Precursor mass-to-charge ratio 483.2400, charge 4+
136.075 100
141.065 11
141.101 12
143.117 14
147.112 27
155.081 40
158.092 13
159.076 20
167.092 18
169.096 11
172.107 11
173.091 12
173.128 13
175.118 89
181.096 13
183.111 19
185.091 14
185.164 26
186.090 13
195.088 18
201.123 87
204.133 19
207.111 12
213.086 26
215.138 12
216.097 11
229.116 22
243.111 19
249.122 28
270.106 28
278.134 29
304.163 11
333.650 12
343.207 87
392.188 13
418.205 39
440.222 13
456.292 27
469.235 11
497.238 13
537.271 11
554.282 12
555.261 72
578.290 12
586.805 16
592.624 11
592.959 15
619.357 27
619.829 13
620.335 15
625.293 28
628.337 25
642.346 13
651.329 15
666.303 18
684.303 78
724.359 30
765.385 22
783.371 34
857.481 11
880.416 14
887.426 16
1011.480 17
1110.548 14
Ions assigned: 175.12 is y1+ +R; 304.16 is y2+ +E; 418.21 is y3+ +N; 555.26 is y4+ +H; 278.13 is y4++; 684.30 is y5+ +E; 783.37 is y6+ +V; 392.19 is y6++; 1011.48 is y8+ +DI; 1110.55 is y9+ +V; 619.83 is y10++ +K; 554.28 is y14+++; 592.62 is y15+++ +D; 155.08 is b2+ +GP; 270.11 is b3+ +D; 158.09 is y1-NH3+; 333.65 is y5-H2O++; 440.22 is y7-NH3++; 497.24 is y8-H2O++; 592.96 is y15+++ isotope; 620.34 is y10++ isotope
Suggested sequence: GPDLDGHKVDIVEHNER
Match probability: 0.99
Other contenders: none found
Modifications: none
Chemical formula: C81H128N26O29
Error: -1.6 ppm
Bonds covered: 11 of 16
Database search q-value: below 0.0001
Observed mass: 1928.931 Da

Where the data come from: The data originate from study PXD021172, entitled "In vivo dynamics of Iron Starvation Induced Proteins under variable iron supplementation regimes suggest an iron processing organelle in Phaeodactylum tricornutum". Species of origin: Phaeodactylum tricornutum. Experimental condition: material: cells. Digestion enzyme: trypsin. Spectra from Q Exactive Plus.